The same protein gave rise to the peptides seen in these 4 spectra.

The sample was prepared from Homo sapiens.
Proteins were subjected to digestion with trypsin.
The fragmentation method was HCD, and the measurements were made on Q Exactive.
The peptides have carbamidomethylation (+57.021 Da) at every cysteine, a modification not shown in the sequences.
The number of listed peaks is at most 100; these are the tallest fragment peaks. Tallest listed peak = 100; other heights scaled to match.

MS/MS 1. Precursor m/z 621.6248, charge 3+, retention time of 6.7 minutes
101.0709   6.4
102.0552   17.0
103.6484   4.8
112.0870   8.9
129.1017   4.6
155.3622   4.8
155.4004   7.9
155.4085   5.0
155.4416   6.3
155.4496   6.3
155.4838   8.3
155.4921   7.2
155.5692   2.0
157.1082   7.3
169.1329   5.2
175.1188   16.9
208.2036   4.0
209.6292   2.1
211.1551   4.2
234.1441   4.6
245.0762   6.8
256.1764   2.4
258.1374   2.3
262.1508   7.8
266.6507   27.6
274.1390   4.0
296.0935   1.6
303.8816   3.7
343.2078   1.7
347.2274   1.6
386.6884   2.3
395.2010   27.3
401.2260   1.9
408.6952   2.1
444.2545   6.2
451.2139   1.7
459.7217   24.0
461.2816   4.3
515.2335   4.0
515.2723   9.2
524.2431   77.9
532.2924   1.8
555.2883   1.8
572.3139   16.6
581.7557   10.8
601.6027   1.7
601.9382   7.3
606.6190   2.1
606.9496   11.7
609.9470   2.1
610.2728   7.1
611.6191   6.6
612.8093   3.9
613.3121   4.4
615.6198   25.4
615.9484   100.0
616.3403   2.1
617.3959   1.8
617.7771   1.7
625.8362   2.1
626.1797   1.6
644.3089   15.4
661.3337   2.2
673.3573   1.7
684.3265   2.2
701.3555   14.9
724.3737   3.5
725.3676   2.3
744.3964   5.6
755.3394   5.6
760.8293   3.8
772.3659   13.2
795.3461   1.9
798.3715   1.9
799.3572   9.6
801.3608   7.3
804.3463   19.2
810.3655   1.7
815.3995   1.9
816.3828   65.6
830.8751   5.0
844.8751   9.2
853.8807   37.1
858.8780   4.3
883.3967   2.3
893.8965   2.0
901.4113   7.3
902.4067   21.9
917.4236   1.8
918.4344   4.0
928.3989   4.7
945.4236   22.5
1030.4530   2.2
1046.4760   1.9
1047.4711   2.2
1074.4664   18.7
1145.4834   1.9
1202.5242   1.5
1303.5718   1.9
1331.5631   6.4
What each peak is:
175.12	y1
262.15	y2
209.63	y3 2+
532.29	y4
266.65	y4 2+
661.33	y5
395.20	y6 2+
918.43	y7
459.72	y7 2+
1047.47	y8
524.24	y8 2+
581.76	y9 2+
760.83	y12 2+
804.35	y13 2+
853.88	y14 2+
256.18	b2
343.21	b3
444.25	b4
572.31	b5
701.36	b6
816.38	b7
408.70	b7 2+
945.42	b8
1074.47	b9
1202.52	b10
1331.56	b11
801.36	b13 2+
844.88	b14 2+
157.11	y1-H2O
401.23	y3-NH3
515.27	y4-NH3
258.14	y4-NH3 2+
644.31	y5-NH3
772.37	y6-NH3
386.69	y6-NH3 2+
901.41	y7-NH3
1030.45	y8-NH3
515.23	y8-H2O 2+
1145.48	y9-NH3
795.35	y13-H2O 2+
555.29	b5-NH3
684.33	b6-NH3
798.37	b7-H2O
799.36	b7-NH3
928.40	b8-NH3
673.36	a6
917.42	a8
1046.48	a9
1303.57	a11
615.62	p-H2O 3+
615.95	p-NH3 3+
245.08	ED internal
101.07	Q immonium
102.06	E immonium
112.09	R-NH3 immonium
Match: RVSTQEDEEQENRSR [confident]

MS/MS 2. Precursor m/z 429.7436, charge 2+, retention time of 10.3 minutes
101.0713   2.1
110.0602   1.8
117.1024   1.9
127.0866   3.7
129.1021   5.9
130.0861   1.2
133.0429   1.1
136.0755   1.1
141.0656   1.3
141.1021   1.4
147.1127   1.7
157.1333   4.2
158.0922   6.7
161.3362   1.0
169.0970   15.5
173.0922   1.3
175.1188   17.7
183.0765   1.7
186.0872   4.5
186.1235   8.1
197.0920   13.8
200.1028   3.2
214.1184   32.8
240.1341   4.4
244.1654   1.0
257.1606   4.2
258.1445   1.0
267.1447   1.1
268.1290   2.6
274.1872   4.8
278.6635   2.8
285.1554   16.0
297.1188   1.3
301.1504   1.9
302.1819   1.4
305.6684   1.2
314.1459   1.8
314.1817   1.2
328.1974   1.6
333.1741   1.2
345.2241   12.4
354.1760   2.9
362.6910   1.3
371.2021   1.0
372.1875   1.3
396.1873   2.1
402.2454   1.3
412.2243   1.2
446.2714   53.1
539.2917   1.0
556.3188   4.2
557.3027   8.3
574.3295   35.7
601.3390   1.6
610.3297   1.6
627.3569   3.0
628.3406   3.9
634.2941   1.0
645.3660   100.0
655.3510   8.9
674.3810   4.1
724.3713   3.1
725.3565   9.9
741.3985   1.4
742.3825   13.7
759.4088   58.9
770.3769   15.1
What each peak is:
175.12	y1
274.19	y2
345.22	y3
446.27	y4
574.33	y5
645.37	y6
759.41	y7
214.12	b2
285.16	b3
158.09	y1-NH3
328.20	y3-NH3
556.32	y5-H2O
557.30	y5-NH3
278.66	y5-H2O 2+
627.36	y6-H2O
628.34	y6-NH3
314.18	y6-H2O 2+
741.40	y7-H2O
742.38	y7-NH3
371.20	y7-H2O 2+
197.09	b2-NH3
267.14	b3-H2O
268.13	b3-NH3
396.19	b4-NH3
186.12	a2
257.16	a3
173.09	TA internal
186.09	NA internal
200.10	AQ internal
301.15	AQT internal
314.15	NAQ internal
372.19	AQTA internal
101.07	Q immonium
Match: VNAQTAVR [confident]

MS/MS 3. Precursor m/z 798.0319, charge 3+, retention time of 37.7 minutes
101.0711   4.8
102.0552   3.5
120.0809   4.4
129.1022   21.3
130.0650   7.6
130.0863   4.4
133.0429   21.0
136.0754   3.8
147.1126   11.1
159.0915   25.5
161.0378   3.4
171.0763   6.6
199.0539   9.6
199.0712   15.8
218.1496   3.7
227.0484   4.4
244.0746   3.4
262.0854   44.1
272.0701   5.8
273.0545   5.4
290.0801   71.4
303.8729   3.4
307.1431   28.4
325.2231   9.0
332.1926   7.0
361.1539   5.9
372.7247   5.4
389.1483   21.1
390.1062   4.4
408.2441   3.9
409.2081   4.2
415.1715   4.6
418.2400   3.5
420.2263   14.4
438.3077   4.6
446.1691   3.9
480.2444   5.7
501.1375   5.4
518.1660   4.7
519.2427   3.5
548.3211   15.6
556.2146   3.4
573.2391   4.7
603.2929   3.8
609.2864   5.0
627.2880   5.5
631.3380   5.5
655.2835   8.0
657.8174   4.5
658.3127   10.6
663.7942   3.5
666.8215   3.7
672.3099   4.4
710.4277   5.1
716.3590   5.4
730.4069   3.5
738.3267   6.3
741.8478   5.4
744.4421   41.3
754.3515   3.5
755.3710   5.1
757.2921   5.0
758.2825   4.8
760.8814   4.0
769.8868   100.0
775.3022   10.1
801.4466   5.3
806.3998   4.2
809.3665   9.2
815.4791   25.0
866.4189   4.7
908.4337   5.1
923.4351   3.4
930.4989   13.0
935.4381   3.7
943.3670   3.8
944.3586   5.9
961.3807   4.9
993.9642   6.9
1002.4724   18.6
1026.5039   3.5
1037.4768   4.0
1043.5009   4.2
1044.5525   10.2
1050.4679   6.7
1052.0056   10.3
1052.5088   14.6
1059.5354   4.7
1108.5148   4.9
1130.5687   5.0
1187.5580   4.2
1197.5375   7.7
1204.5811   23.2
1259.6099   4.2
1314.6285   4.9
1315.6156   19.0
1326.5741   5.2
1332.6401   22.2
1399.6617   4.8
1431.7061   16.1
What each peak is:
147.11	y1
307.14	y2
420.23	y3
548.32	y4
744.44	y6
372.72	y6 2+
815.48	y7
408.24	y7 2+
930.50	y8
1044.55	y9
1204.58	y10
1332.64	y11
666.82	y11 2+
1431.71	y12
716.36	y12 2+
866.42	y14 2+
923.44	y15 2+
1002.47	y17 2+
1052.01	y18 2+
290.08	b2
389.15	b3
446.17	b4
775.30	b7
961.38	b8
129.10	y1-H2O
130.09	y1-NH3
1187.56	y10-NH3
1314.63	y11-H2O
1315.62	y11-NH3
657.82	y11-H2O 2+
658.31	y11-NH3 2+
993.96	y17-NH3 2+
1043.50	y18-NH3 2+
272.07	b2-H2O
757.29	b7-H2O
758.28	b7-NH3
943.37	b8-H2O
944.36	b8-NH3
133.04	a1
262.09	a2
361.15	a3
325.22	PVK internal
390.11	CND internal
415.17	NNW internal
438.31	PVKI internal
518.17	QCND internal
101.07	Q immonium
102.06	E immonium
159.09	W immonium
1052.51	y18 2+ iso1
Match: CEVGTNNWVQCNDAPVKICK [confident]

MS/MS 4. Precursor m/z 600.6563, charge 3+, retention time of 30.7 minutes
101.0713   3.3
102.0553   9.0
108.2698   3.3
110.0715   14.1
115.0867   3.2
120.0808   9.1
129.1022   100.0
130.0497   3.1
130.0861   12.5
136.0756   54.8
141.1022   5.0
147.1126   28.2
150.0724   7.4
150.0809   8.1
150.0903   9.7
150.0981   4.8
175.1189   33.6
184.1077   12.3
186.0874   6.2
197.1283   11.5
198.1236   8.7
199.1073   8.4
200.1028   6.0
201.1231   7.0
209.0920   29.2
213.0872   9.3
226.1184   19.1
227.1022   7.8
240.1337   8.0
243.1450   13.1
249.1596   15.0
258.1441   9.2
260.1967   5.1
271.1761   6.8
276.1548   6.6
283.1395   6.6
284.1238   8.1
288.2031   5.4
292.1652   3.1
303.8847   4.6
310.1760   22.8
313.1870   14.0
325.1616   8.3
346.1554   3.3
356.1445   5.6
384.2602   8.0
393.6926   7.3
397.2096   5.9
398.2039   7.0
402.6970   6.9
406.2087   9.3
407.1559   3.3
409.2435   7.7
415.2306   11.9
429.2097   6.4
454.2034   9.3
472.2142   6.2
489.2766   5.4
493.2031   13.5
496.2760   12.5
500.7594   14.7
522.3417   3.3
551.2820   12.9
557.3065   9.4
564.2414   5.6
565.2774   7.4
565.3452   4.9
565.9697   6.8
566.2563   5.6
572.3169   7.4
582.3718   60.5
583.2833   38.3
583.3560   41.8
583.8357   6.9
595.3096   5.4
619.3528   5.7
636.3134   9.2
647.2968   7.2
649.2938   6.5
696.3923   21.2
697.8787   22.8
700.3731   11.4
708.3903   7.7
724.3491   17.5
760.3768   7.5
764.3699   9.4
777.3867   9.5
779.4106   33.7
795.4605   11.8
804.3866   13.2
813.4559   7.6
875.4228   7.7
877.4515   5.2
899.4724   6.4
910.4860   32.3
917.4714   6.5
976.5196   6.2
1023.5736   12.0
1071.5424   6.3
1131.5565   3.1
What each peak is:
147.11	y1
310.18	y2
409.24	y3
496.28	y4
696.39	y6
795.46	y7
910.49	y8
1023.57	y9
697.88	y13 2+
779.41	y14 2+
243.15	b2
406.21	b3
649.29	b6
777.39	b7
129.10	y1-H2O
130.09	y1-NH3
292.17	y2-H2O
226.12	b2-NH3
407.16	YGGE internal
102.06	E immonium
136.08	Y immonium
Match: NKYGGEKIDVTVSVYK [confident]

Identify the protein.
Myomesin-2 (MYOM2, P54296).

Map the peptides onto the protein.
RVSTQEDEEQENRSR (74-88), CEVGTNNWVQCNDAPVKICK (422-441), VNAQTAVR (559-566), NKYGGEKIDVTVSVYK (1422-1437).

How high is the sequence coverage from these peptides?
4% coverage, from 59 of 1465 residues.